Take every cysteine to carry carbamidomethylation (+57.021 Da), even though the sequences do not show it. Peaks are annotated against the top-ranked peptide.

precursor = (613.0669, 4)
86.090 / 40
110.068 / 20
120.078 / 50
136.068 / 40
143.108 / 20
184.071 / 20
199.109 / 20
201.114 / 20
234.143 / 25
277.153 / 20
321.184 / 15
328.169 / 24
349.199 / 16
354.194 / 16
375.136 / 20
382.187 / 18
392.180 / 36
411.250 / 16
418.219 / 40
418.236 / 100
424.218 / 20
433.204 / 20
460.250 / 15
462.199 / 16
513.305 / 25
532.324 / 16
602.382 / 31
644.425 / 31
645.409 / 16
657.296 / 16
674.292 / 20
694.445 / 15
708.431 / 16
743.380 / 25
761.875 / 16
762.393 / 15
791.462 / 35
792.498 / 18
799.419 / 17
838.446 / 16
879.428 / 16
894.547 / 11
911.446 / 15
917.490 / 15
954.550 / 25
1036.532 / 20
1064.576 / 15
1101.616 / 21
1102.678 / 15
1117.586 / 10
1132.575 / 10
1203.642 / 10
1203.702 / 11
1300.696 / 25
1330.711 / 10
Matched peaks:
120.078	imm. F
234.143	y2
277.153	b2
392.180	b3
418.236	y4
433.204	internal SPTF
513.305	y5-H2O
791.462	y7
1101.616	y9
Plausible peptides: {"IYDLCVDALSPTFYFLLPSSK": "high"}
Formula: C116H173N23O33S; Matched intensity: 28%; Bonds covered: 6 of 20; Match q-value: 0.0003; Precursor neutral mass: 2448.238 Da; Residues the ladder does not order: I1-Y2, L4-T12, F13-Y14, F15-L17, P18-S19, S20-K21

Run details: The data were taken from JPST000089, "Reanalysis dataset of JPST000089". Sample: Homo sapiens. Fibroblast protein digest analysed without prefractionation on a 2 m monolithic silica C18 capillary column, TripleTOF 5600; searched with ProteinPilot, X!Tandem and Comet against UniProt/Swiss-Prot human, 1% FDR by target-decoy. The sample: strain: TIG-120; material: dermal fibroblast cells. Digest: trypsin. The mass spectrometer used for acquisition was TripleTOF 5600.